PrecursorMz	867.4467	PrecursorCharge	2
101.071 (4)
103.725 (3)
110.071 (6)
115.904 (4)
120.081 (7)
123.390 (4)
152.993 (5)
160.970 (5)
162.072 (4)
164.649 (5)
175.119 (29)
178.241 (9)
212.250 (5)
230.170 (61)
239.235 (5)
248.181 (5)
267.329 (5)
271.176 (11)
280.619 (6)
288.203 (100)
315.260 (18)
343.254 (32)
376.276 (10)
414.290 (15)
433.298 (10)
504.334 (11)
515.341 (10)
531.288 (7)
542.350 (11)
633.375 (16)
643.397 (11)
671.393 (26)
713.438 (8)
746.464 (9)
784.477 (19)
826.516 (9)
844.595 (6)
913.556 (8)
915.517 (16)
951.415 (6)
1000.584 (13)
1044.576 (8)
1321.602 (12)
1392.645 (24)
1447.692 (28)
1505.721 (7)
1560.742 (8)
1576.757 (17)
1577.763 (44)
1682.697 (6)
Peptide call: (tmt)-LAQELMQC(cam)GADLR
How sure: secure, 99%
Mods: a TMT 6/10/11-plex tag on the N-terminus and carbamidomethylation on C8; Formula: C69[13C]4H125N20[15N]O23S2; Monoisotopic mass: 1732.8803 Da; Matched intensity: 51%; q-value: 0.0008; Taxon: Felis catus; Stretches of unproven order: Q7-C8, G9-D11
Labelled peaks:
mz,ion
101.071,Q immonium
175.119,y1
230.170,intact tag
271.176,y2-NH3
288.203,y2
315.260,a1
343.254,b1
414.290,b2
531.288,y5
542.350,b3
643.397,a4
671.393,b4
784.477,b5
915.517,b6

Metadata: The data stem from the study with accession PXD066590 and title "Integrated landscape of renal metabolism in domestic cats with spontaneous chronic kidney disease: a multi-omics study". The material is from Felis catus. Experimental condition: material: kidney medulla. Protease: trypsin. The measurements were made on Orbitrap Fusion Lumos.